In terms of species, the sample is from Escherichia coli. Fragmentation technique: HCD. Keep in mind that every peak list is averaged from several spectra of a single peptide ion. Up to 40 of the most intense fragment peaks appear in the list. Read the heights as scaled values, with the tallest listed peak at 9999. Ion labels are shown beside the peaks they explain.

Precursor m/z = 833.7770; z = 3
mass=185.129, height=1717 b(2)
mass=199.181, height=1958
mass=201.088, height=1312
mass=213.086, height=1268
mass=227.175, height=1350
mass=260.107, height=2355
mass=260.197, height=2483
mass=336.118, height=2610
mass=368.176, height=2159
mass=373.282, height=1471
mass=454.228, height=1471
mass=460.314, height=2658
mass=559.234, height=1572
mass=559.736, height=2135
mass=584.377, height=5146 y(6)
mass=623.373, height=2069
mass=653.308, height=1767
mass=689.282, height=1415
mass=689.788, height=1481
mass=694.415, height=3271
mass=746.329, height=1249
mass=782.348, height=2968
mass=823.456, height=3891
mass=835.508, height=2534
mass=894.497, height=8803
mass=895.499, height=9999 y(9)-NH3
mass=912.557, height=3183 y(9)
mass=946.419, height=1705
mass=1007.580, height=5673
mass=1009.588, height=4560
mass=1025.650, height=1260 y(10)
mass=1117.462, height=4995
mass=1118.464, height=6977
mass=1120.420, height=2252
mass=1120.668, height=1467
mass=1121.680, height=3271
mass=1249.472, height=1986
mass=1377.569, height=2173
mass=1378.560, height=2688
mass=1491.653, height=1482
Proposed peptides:
#1 AISSGDM(ox)TLPDLAWLNTIPVIGAK: tentative